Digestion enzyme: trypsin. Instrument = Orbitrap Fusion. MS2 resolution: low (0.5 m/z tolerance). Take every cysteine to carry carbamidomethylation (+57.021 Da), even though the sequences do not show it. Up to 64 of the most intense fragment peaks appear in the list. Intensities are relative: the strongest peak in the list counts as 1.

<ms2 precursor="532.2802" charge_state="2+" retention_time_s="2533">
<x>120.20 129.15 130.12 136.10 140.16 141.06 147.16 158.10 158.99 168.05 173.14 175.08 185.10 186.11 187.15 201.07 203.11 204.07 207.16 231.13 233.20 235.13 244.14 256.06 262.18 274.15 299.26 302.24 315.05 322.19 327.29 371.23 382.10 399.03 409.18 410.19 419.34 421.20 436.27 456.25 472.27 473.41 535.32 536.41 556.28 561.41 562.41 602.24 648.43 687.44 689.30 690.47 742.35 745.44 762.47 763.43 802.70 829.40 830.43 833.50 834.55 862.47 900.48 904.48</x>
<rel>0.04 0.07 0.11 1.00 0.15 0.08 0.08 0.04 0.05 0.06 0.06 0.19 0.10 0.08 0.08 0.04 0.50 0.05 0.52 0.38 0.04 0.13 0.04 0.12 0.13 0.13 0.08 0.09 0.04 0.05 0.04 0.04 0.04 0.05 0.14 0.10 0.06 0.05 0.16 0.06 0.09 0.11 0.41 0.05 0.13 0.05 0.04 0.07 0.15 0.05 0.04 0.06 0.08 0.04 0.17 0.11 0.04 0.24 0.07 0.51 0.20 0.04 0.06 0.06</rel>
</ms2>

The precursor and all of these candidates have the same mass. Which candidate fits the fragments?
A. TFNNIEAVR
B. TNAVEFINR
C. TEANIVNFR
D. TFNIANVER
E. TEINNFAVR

Answer: C

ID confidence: 99%
Ion assignments: 833.50 is y7, 203.11 is a2, 535.32 is y4, 231.13 is b2, 834.55 is y7 13C, 175.08 is y1, 762.47 is y6, 436.27 is y3, 648.43 is y5, 274.15 is a3, 763.43 is y6 13C, 302.24 is b3, 742.35 is b7, 419.34 is y3-NH3, 536.41 is y4 13C, 322.19 is y2, 745.44 is y6-NH3, 120.20 is immonium F, 158.10 is y1-NH3